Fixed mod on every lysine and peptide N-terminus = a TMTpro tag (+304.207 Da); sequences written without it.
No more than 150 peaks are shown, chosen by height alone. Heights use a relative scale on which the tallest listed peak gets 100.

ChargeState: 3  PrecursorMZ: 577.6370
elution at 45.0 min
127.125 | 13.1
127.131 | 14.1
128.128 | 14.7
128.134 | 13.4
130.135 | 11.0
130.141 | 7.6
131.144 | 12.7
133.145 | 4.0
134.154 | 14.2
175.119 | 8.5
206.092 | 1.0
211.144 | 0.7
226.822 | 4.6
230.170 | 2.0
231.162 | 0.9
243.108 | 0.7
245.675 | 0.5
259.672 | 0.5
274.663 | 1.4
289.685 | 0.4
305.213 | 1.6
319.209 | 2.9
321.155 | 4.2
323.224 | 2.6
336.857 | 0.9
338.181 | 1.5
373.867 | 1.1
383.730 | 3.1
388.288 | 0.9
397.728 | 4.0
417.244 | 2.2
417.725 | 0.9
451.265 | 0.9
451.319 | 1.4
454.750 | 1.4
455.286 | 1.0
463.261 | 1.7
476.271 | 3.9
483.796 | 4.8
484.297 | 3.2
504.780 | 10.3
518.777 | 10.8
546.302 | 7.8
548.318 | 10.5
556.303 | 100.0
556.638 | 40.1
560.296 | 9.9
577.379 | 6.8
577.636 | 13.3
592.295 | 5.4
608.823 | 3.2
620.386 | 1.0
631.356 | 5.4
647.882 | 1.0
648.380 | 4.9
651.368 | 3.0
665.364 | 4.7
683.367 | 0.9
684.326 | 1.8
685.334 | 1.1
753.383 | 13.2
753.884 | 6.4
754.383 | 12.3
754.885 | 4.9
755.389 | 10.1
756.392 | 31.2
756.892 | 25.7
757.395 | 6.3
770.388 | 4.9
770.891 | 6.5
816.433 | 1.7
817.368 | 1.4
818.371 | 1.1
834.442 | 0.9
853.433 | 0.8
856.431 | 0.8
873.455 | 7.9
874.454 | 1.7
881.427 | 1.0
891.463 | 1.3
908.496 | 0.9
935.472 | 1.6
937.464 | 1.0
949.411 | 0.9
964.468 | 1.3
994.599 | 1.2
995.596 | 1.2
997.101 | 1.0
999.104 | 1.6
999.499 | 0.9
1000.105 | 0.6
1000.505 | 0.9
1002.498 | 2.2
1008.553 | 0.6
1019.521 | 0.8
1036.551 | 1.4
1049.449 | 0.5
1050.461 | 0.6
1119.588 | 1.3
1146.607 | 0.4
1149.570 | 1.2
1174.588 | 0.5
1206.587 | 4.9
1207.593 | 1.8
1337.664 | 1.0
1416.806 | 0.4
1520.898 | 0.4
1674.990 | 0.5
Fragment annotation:
175.119: y1 +R
338.181: y2 +Y
451.265: y3 +L
548.318: y4 +P
274.663: y4++
231.162: b1++ +R
259.672: b2++ +G
397.728: b4++ +FE
908.496: b6 +GG
454.750: b6++
1036.551: b7 +Q
518.777: b7++
592.295: b8++ +M[Oxidation]
321.155: y2-NH3
631.356: y5-CH4SO
816.433: y7-CH4SO
873.455: y8-CH4SO
1002.498: y9-CH4SO
1149.570: y10-CH4SO
1206.587: y11-CH4SO
648.380: b3-NH3
834.442: b5-NH3
417.725: b5-NH3++
891.463: b6-NH3
1019.521: b7-NH3
1119.588: b8-CH4SO
770.388: b11-NH3++
1008.553: a7
556.303: precursor-CH4SO+++
577.636: precursor+++
305.213: whole tag
127.125: tag reporter
127.131: tag reporter
128.128: tag reporter
128.134: tag reporter
130.135: tag reporter
130.141: tag reporter
131.144: tag reporter
133.145: tag reporter
134.154: tag reporter
556.638: precursor-CH4SO+++ 13C
770.891: b11-NH3++ 13C
874.454: y8-CH4SO 13C
1207.593: y11-CH4SO 13C
Possible peptides:
- RGFEGGQM[Oxidation]PLYR: 0.99
Mods: oxidation on M8; Molecular formula: C70[13C]7H120N20[15N]2O21S; Calculated mass: 1729.8895 Da; Bond coverage: 9 of 11; Measured neutral mass: 1729.889 Da

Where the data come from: Enzyme: trypsin. Instrument = Orbitrap Fusion Lumos.